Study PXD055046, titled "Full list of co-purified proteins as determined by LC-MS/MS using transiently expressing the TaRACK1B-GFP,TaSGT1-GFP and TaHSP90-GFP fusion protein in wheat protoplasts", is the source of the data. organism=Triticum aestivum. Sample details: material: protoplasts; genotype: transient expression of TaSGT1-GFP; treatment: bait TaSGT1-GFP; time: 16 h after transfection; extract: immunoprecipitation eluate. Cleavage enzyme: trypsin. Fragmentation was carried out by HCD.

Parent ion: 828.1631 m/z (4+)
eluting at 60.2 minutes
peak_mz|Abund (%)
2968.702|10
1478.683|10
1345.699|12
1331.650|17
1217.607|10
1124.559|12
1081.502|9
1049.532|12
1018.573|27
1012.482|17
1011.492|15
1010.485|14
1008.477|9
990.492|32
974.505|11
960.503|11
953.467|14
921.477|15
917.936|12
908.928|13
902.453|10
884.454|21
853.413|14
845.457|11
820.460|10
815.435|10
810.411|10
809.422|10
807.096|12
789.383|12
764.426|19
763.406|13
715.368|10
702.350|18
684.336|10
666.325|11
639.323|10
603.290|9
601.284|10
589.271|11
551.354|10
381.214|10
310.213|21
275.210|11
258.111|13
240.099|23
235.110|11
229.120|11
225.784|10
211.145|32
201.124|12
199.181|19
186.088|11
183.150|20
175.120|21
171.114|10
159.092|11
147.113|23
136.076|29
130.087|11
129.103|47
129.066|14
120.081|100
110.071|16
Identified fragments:
  120.081 immonium F
  129.103 y1-H2O+
  130.087 y1-NH3+
  147.113 y1+
  199.181 a2+
  275.210 y2+
  603.290 b6+
  666.325 y11++
  684.336 b7-H2O+
  702.350 b7+
  789.383 y13++
  815.435 b8+
  845.457 y7+
  853.413 y14++
  884.454 b9-H2O+
  902.453 b9+
  908.928 y15-NH3++
  960.503 y8+
  1008.477 y17-NH3++
  1049.532 b10+
  1081.502 y18++
  1217.607 y10+
  1331.650 y11+
  1478.683 y12+
Matches:
- ILGM(ox)GDVLSFVEQAQQVM(ox)NQEDAEELQKK: good
Modified residues: oxidation on M4 and oxidation on M18
Calculated monoisotopic mass: 3308.5905 Da
Error: +9.9 ppm
Bonds covered: 15 of 28
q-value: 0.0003
Residues the ladder does not order: I1-D6, E12-Q15, Q20-E21, A23-Q27